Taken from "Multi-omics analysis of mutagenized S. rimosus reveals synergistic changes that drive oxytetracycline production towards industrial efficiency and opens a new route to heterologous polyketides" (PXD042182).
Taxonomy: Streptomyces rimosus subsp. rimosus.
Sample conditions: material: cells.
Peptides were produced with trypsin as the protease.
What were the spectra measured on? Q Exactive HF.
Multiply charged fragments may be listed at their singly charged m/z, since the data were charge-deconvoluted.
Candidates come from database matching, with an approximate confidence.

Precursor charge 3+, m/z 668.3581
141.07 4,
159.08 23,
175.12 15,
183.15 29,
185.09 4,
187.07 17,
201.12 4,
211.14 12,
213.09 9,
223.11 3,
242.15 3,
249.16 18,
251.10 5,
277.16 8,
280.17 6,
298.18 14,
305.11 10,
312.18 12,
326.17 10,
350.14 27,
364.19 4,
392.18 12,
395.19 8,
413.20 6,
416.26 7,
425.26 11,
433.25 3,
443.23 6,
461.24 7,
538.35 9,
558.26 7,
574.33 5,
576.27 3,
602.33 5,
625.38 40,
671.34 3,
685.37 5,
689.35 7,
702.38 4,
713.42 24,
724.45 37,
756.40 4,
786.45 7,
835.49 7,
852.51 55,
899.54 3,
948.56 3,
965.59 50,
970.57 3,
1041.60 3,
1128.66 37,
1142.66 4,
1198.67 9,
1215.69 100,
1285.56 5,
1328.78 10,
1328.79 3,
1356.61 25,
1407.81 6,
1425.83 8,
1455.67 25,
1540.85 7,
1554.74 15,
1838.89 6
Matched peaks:
- 175.12: y1 +R
- 312.18: y2 +H
- 425.26: y3 +L
- 538.35: y4 +L
- 625.38: y5 +S
- 724.45: y6 +V
- 852.51: y7 +Q
- 965.59: y8 +L
- 1128.66: y9 +Y
- 1215.69: y10 +S
- 1328.78: y11 +I
- 1425.83: y12 +P
- 713.42: y12(2+)
- 1540.85: y13 +D
- 187.07: b2 +DA
- 350.14: b3 +Y
- 835.49: y7-NH3
- 948.56: y8-NH3
- 1198.67: y10-NH3
- 1407.81: y12-H2O
- 159.08: a2
- 183.15: int PI-CO
- 185.09: int DP-CO
- 201.12: int IS
- 211.14: int PI
- 213.09: int DP
- 223.11: int SY-CO
- 242.15: int LQ
- 249.16: int YL-CO
- 251.10: int SY
- 277.16: int YL
- 280.17: int PIS-H2O
- 298.18: int PIS
- 326.17: int LDP
- 364.19: int ISY
- 392.18: int YLD
- 413.20: int DPIS
- 461.24: int PISY
- 574.33: int PISYL
- 702.38: int PISYLQ
Interpretation: DAYLDPISYLQVSLLHR
Match confidence: 99%
Runners-up: none
PTMs: none
Molecular formula: C92H143N23O27
Error: +0.0 ppm
Cleavages seen: 15 of 16
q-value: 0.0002
Observed mass: 2002.052 Da